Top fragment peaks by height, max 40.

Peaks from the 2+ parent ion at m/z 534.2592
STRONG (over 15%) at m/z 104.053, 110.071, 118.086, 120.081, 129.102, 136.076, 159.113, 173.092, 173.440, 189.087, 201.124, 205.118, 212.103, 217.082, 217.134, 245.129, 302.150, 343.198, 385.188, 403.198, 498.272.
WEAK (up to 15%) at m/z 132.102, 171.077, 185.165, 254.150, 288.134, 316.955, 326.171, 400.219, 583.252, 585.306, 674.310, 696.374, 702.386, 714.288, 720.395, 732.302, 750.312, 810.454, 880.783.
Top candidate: SEMPFGTLSV
How sure: very strong
Monoisotopic mass: 1066.5005 Da | Precursor error: +3.1 ppm | Matched intensity: 55% | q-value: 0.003 | Protein: Ectopic P granules protein 5 homolog (EPG5, Q9HCE0) | Residues: 708-717 | Species: Homo sapiens | Neutral mass: 1066.504 Da | Residues the ladder does not order: S1-E2, P4-T7
Labelled peaks: 118.086: y1, 205.118: y2, 720.395: y7, 217.082: b2, 750.312: b7, 702.386: y7-H2O, 732.302: b7-H2O, 189.087: a2, 201.124: LS internal, 217.134: PF-CO internal, 245.129: PF internal, 302.150: PFG internal, 403.198: PFGT internal, 104.053: immonium M, 120.081: immonium F

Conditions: The material is from Homo sapiens. There was no protease digestion in this experiment. Instrument for these spectra: Orbitrap Fusion.